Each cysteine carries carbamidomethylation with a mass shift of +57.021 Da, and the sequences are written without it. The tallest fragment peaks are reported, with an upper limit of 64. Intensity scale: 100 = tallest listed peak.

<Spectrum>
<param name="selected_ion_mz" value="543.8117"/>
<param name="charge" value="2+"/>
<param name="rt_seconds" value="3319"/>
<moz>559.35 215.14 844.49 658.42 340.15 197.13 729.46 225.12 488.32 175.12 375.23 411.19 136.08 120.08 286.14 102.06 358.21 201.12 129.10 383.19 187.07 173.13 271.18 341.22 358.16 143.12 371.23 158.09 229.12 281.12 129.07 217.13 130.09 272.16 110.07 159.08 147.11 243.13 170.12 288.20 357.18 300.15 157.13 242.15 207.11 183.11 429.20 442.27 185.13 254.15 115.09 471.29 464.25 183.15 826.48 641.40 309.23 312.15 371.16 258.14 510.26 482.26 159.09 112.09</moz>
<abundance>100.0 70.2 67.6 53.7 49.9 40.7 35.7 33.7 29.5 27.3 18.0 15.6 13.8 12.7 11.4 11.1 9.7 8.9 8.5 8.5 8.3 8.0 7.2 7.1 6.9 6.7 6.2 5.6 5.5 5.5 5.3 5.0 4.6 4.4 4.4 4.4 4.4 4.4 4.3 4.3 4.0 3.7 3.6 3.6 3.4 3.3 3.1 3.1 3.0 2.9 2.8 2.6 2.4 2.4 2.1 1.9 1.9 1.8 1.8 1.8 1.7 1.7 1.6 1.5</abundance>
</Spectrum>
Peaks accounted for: y1 (175.12), y2 (288.20), y3 (375.23), y4 (488.32), y5 (559.35), y6 (658.42), y7 (729.46), y8 (844.49), b2 (243.13), b3 (358.16), b4 (429.20), y1-NH3 (158.09), y2-NH3 (271.18), y3-NH3 (358.21), y4-NH3 (471.29), y6-NH3 (641.40), y8-H2O (826.48), b2-H2O (225.12), b3-H2O (340.15), b4-H2O (411.19), b5-H2O (510.26), a1 (102.06), a2 (215.14), internal AL-CO (157.13), internal DA-CO (159.08), internal LS-CO (173.13), internal LS-H2O (183.11), internal AL (185.13), internal DA (187.07), internal LS (201.12), internal LD (229.12), internal AVA (242.15), internal ALS-H2O (254.15), internal ALS (272.16), internal DAV (286.14), internal LDA (300.15), internal DAVA (357.18), internal VALS (371.23), imm R-NH3 (112.09)
Candidate: ELDAVALSIR (confidence 99%)
Modified residues: none | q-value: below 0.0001 | Neutral mass: 1085.609 Da | Residues whose order the peaks leave open: E1-L2

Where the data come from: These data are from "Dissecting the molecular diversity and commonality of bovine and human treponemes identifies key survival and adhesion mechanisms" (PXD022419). Conditions of this sample: material: cell pellet. The proteins underwent trypsin digestion. Spectra from Q Exactive.